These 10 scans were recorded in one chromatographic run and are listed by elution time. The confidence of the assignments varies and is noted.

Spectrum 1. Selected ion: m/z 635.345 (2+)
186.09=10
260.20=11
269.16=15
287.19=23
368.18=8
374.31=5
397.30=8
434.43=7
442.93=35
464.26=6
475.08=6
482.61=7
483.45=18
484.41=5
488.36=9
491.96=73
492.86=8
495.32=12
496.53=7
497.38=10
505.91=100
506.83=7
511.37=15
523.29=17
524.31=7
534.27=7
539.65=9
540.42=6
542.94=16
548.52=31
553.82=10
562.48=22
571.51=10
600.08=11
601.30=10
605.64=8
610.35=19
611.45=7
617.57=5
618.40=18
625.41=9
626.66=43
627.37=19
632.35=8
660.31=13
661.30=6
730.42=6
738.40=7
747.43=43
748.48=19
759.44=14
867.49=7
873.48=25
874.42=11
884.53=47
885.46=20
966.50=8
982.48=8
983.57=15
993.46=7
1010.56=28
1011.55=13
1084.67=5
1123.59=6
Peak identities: 730.42 y6, 884.53 y8 +GP, 442.93 y8^2, 983.57 y9 +V, 1084.67 y10 +T, 542.94 y10^2, 571.51 y11^2 +G, 186.09 b2 +QG, 287.19 b3 +T, 982.48 b10, 966.50 y9-NH3, 1123.59 y11-H2O, 269.16 b3-H2O, 368.18 b4-H2O, 523.29 b6-NH3, 626.66 precursor-H2O^2, 524.31 b6-NH3+i, 885.46 y8+i
Proposed peptide: QGTVGPDVIDIR [98%]
Elemental formula: C54H92N16O19; Bond coverage: 6 of 11

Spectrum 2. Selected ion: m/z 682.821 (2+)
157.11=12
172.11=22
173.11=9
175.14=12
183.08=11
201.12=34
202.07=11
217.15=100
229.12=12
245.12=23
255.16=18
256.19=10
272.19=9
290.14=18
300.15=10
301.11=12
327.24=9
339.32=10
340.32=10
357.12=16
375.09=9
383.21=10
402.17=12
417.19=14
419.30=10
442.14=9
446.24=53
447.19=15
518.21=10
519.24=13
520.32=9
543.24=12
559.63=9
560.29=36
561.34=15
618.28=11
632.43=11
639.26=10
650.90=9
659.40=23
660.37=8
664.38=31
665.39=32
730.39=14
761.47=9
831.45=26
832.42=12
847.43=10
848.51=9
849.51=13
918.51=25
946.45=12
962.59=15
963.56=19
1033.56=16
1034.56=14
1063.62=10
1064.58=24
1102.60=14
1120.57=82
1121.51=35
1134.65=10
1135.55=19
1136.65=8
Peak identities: 446.24 y4, 560.29 y5 +N, 659.40 y6 +V, 730.39 y7 +A, 831.45 y8 +T, 918.51 y9 +S, 1033.56 y10 +N[Deamidated], 1120.57 y11 +S, 245.12 b2 +MI, 447.19 b4 +SN[Deamidated], 543.24 y5-NH3, 618.28 b6-NH3, 217.15 a2, 419.30 a4, 561.34 y5+i, 660.37 y6+i, 832.42 y8+i, 1034.56 y10+i, 1121.51 y11+i
Proposed peptide: MISN[Deamidated]STAVNPDSK [99%]
Elemental formula: C55H93N15O23S; Bond coverage: 8 of 12

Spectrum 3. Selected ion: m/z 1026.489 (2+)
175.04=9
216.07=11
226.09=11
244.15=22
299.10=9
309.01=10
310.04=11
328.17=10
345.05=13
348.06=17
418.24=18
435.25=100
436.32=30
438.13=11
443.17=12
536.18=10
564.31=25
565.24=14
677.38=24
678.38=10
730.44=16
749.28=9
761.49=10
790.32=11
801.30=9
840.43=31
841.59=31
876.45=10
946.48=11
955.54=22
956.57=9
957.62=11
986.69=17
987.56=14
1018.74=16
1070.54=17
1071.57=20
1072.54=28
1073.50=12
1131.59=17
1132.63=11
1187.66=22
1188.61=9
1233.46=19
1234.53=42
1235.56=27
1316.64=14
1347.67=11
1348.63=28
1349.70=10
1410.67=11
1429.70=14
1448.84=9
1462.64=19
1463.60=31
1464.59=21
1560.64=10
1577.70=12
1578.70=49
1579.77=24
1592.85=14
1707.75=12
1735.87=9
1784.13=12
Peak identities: 244.15 y2 +PK, 345.05 y3 +T, 761.49 y8, 876.45 y9 +D, 1131.59 y12 +AAL, 1448.84 y15 +GFI, 1707.75 b17, 226.09 y2-H2O, 328.17 y3-NH3, 790.32 b7-H2O, 1132.63 y12+i
Proposed peptide: MKNDN[Deamidated]GFIAALDQSGGSTPK [55%]; MKN[Deamidated]DNGFIAALDQSGGSTPK [10%]

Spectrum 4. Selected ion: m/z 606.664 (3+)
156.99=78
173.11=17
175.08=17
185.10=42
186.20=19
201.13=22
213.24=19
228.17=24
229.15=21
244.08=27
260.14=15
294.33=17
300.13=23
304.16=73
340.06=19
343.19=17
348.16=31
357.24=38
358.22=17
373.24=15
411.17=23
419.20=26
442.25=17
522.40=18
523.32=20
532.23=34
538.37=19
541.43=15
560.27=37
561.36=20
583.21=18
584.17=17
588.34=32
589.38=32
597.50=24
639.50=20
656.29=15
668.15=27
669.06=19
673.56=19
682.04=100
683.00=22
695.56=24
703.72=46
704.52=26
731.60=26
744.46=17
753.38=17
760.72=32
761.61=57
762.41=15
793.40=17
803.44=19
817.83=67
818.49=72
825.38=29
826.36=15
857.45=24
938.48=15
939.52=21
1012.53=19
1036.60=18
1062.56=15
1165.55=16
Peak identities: 348.16 y3 +NSK, 560.27 y5 +PD, 825.38 y7 +HQ, 938.48 y8 +L, 682.04 y12^2, 731.60 y13^2 +V, 228.17 b2 +IN, 357.24 b3 +E, 793.40 b14^2, 826.36 y7+i
Proposed peptide: INEVPTLLLHQPDNSK [99%]
Elemental formula: C80H132N22O26; Bond coverage: 8 of 15

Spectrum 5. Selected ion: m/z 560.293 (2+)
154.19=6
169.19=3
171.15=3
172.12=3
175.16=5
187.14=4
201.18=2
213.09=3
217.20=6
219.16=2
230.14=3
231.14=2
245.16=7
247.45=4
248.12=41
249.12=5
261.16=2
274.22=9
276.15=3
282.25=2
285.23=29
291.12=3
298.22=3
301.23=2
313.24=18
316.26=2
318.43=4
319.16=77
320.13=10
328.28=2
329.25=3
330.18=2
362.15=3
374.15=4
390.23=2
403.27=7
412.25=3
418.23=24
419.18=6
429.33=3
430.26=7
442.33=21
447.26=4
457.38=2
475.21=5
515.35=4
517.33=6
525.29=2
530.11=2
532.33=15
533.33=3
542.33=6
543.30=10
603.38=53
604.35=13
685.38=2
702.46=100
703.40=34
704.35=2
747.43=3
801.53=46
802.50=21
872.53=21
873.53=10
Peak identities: 175.16 y1 +R, 274.22 y2 +V, 403.27 y3 +E, 532.33 y4 +E, 603.38 y5 +A, 702.46 y6 +V, 801.53 y7 +V, 872.53 y8 +A, 248.12 b2 +[Carbamyl]-GF, 319.16 b3 +A, 418.23 b4 +V, 517.33 b5 +V, 515.35 y4-NH3, 685.38 y6-NH3, 230.14 b2-H2O, 301.23 b3-H2O, 291.12 a3, 390.23 a4, 419.18 b4+i, 533.33 y4+i, 604.35 y5+i, 703.40 y6+i, 802.50 y7+i, 873.53 y8+i
Proposed peptide: [Carbamyl]-GFAVVAEEVR [85%]
Elemental formula: C49H78N14O16; Bond coverage: 8 of 9

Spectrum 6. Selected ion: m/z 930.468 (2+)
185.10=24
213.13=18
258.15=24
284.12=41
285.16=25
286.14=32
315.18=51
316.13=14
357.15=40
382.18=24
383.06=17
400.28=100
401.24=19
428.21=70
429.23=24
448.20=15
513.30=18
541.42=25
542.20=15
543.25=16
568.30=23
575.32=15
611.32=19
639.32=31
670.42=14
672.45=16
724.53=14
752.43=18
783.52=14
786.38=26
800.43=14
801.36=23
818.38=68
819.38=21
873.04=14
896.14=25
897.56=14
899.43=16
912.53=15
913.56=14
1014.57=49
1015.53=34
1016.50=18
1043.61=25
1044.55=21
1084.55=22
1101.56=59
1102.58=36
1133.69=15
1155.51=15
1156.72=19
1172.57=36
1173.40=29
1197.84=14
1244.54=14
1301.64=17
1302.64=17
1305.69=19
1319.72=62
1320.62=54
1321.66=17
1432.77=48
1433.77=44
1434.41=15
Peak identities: 818.38 y8, 1014.57 y10 +PV, 1101.56 y11 +S, 1172.57 y12 +A, 1319.72 y13 +F, 1432.77 y14 +I, 258.15 b3 +AAD, 315.18 b4 +G, 428.21 b5 +I, 541.42 b6 +I, 800.43 y8-H2O, 801.36 y8-NH3, 899.43 y9-H2O, 1084.55 y11-NH3, 1301.64 y13-H2O, 1302.64 y13-NH3, 670.42 b7-H2O, 400.28 a5, 513.30 a6, 819.38 y8+i, 1015.53 y10+i, 1102.58 y11+i, 1173.40 y12+i, 1320.62 y13+i, 1433.77 y14+i
Proposed peptide: AADGIIFASPVHFSGISGN [90%]
Elemental formula: C84H126N22O26; Bond coverage: 8 of 18

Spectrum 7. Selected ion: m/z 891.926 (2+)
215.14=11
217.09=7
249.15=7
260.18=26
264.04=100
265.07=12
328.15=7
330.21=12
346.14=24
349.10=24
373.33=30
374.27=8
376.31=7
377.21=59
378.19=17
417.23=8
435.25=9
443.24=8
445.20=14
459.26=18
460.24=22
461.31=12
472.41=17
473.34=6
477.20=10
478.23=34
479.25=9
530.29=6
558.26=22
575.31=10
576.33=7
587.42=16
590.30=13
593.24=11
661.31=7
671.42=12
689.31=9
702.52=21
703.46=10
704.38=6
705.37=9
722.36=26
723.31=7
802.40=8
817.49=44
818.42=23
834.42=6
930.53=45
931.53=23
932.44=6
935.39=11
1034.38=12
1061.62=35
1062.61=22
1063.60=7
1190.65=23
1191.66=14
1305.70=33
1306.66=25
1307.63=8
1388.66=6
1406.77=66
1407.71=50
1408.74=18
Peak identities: 260.18 y2 +LK, 373.33 y3 +I, 472.41 y4 +V, 587.42 y5 +D, 702.52 y6 +D, 817.49 y7 +D, 930.53 y8 +L, 1061.62 y9 +M, 1190.65 y10 +E, 1305.70 y11 +D, 1406.77 y12 +T, 264.04 b2 +[Carbamyl]-GY, 377.21 b3 +I, 478.23 b4 +T, 593.24 b5 +D, 722.36 b6 +E, 1388.66 y12-H2O, 460.24 b4-H2O, 575.31 b5-H2O, 705.37 b6-NH3, 349.10 a3, 374.27 y3+i, 378.19 b3+i, 473.34 y4+i, 479.25 b4+i, 703.46 y6+i, 723.31 b6+i, 818.42 y7+i, 931.53 y8+i, 1062.61 y9+i, 1191.66 y10+i, 1306.66 y11+i, 1407.71 y12+i
Proposed peptide: [Carbamyl]-GYITDEMLDDDVILK [85%]
Elemental formula: C77H123N17O29S; Bond coverage: 12 of 14

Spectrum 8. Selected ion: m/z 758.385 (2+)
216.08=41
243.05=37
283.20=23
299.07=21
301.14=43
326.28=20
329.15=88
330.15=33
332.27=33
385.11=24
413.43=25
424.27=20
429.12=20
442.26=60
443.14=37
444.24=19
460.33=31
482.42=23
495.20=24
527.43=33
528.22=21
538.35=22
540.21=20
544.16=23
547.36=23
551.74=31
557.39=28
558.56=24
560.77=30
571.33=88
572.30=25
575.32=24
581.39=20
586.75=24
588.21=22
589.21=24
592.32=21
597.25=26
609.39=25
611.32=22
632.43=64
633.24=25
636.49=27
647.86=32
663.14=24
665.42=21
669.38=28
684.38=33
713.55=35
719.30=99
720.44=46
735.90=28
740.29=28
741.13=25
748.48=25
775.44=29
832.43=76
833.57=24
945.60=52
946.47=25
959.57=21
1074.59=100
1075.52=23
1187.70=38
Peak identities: 332.27 y3 +ANK, 460.33 y4 +Q, 575.32 y5 +D, 632.43 y6 +G, 719.30 y7 +S, 832.43 y8 +L, 945.60 y9 +I, 1074.59 y10 +E, 1187.70 y11 +I, 216.08 b2 +[Carbamyl]-DG, 329.15 b3 +L, 442.26 b4 +I, 571.33 b5 +E, 684.38 b6 +I, 557.39 y5-H2O, 424.27 b4-H2O, 301.14 a3, 572.30 b5+i, 633.24 y6+i, 720.44 y7+i, 833.57 y8+i, 946.47 y9+i, 1075.52 y10+i
Proposed peptide: [Carbamyl]-DGLIEILSGDQANK [85%]
Elemental formula: C63H106N18O25; Bond coverage: 10 of 13

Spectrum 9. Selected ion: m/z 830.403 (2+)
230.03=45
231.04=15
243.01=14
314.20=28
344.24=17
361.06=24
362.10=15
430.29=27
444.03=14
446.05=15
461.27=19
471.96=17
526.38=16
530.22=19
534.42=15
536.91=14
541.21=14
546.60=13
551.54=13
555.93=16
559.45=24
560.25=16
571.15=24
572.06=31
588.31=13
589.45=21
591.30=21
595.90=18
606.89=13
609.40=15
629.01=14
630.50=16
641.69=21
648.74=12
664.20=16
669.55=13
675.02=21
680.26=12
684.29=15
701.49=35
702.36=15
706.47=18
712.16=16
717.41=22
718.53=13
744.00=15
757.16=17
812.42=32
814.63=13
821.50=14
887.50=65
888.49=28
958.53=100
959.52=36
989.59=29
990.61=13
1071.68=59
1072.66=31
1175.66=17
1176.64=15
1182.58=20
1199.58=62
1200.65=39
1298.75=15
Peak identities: 430.29 y4, 559.45 y5 +E, 630.50 y6 +A, 701.49 y7 +A, 887.50 y9 +AD, 958.53 y10 +A, 1071.68 y11 +I, 1199.58 y12 +Q, 1298.75 y13 +V, 461.27 b4, 589.45 b5 +Q, 702.36 b6 +I, 344.24 b3-H2O, 821.50 precursor-H2O^2, 888.49 y9+i, 1072.66 y11+i, 1200.65 y12+i
Proposed peptide: DN[Deamidated]MVQIAADAAEAAIR [95%]
Elemental formula: C68H114N20O26S; Bond coverage: 9 of 15

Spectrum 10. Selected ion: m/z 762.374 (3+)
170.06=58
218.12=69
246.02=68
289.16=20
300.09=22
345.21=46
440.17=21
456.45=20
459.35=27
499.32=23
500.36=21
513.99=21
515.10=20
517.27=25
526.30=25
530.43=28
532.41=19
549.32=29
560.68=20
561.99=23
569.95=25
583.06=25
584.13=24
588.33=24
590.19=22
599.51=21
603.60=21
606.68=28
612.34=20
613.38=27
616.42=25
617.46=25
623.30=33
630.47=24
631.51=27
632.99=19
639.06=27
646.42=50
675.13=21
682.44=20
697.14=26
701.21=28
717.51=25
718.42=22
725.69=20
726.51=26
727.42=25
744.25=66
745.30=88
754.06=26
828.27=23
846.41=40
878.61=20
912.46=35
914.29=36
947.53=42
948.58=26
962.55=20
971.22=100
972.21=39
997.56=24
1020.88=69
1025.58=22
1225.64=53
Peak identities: no assignments
Proposed peptide: not identified

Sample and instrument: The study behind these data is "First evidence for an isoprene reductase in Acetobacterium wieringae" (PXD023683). Sample conditions: organism: enrichment culture (Acetobacterium wieringae and Comamonas sp.); material: cells; medium: H2/bicarbonate minimal medium; treatment: isoprene; time: 10 days. The peptides result from digestion with trypsin. Fragmentation was carried out by HCD, with Orbitrap Fusion Lumos as the instrument. Fragment tolerance: 0.5 m/z.